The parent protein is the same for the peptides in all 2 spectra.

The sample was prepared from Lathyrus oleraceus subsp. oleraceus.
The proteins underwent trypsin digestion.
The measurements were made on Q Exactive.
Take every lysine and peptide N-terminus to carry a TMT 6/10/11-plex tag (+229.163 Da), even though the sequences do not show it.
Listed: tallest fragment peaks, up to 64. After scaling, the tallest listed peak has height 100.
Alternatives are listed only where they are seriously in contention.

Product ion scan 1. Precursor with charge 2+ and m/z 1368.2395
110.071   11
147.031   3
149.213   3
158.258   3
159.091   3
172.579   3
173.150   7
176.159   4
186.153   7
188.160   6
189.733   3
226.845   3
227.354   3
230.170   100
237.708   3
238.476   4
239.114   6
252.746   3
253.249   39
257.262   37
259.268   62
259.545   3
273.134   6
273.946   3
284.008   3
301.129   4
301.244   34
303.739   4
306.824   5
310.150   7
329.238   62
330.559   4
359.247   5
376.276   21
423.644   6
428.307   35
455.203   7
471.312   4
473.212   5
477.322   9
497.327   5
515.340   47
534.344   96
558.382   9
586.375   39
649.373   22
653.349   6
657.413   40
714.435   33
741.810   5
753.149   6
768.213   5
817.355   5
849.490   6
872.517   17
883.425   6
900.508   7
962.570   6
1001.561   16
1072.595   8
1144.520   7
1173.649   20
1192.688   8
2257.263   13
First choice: VVSAAGWTATHYATQLTVDGTK - 0.99
Fragment annotation: 376.276 -> y1, 477.322 -> y2, 534.344 -> y3, 649.373 -> y4, 849.490 -> y6, 962.570 -> y7, 329.238 -> b1, 428.307 -> b2, 515.340 -> b3, 586.375 -> b4, 657.413 -> b5, 714.435 -> b6, 900.508 -> b7, 1001.561 -> b8, 1072.595 -> b9, 1173.649 -> b10, 359.247 -> y1-NH3, 497.327 -> b3-H2O, 301.244 -> a1, 558.382 -> a4, 872.517 -> a7, 239.114 -> int TH, 273.134 -> int HY-CO, 301.129 -> int HY, 310.150 -> int ATH, 473.212 -> int ATHY, 110.071 -> imm. H, 159.091 -> imm. W, 230.170 -> tag ion

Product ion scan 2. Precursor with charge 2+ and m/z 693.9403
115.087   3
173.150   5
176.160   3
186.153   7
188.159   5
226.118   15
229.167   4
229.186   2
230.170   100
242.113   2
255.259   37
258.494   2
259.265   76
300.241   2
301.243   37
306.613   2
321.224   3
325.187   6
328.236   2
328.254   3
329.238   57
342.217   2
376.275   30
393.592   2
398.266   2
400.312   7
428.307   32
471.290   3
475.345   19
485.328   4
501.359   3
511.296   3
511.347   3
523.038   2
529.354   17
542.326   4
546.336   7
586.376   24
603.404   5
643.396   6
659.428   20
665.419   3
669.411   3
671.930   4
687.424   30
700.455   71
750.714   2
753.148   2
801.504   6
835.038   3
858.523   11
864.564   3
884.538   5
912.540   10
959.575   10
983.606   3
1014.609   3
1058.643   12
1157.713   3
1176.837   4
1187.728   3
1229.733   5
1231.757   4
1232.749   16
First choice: VVTGTPQVK - 0.99
Fragment annotation: 376.275 -> y1, 475.345 -> y2, 603.404 -> y3, 700.455 -> y4, 801.504 -> y5, 858.523 -> y6, 959.575 -> y7, 1058.643 -> y8, 329.238 -> b1, 428.307 -> b2, 529.354 -> b3, 586.376 -> b4, 687.424 -> b5, 912.540 -> b7, 342.217 -> y4-NH3(2+), 511.347 -> b3-H2O, 669.411 -> b5-H2O, 301.243 -> a1, 400.312 -> a2, 501.359 -> a3, 659.428 -> a5, 884.538 -> a7, 226.118 -> int PQ, 325.187 -> int PQV, 230.170 -> tag ion

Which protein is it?
Seed biotin-containing protein SBP65 (KIW84_057599, A0A9D4X1H4, Pisum sativum).

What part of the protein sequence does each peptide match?
VVTGTPQVK (124-132), VVSAAGWTATHYATQLTVDGTK (389-410).

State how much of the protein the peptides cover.
The coverage comes to 31 of 584 residues, or 5%.